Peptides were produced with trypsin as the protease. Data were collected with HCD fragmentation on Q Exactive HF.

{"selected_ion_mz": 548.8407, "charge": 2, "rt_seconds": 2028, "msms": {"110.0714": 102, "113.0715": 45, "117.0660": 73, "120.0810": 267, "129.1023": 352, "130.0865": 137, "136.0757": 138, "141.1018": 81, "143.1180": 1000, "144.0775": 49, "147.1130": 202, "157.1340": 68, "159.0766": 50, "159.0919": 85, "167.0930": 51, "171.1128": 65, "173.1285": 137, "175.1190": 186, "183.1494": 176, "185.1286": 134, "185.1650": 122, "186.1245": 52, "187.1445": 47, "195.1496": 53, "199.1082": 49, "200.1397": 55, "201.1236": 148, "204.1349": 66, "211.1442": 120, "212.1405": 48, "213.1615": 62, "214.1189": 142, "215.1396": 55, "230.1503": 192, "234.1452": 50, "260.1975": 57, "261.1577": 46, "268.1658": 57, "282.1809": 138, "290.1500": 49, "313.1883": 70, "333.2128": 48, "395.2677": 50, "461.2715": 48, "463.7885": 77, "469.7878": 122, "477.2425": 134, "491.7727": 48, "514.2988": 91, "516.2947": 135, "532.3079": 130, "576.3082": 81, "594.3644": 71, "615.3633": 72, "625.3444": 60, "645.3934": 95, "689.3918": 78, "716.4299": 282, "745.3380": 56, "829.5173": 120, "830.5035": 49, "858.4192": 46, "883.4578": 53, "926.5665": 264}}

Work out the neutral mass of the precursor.
Evaluating 2 × (m/z − 1.00728) gives 1095.667 Da.

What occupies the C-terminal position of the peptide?
Lysine [K].

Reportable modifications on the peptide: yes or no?
Yes. To be listed: carbamidomethylation on the N-terminus.

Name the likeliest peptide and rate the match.
(+57.02)-IPLAIAQVSK, 90%

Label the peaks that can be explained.
143.12 [a1]; 129.10 [y1-H2O]; 716.43 [y7]; 926.57 [y9]; 147.11 [y1]; 282.18 [internal PLA]; 130.09 [y1-NH3]; 532.31 [y5]; 829.52 [y8]; 645.39 [y6]; 514.30 [y5-H2O]; 463.79 [y9^2]; 594.36 [internal PLAIAQ]; 313.19 [internal IAQ]; 171.11 [b1]; 268.17 [b2]; 395.27 [internal PLAI]; 234.15 [y2]; 333.21 [y3]; 461.27 [y4]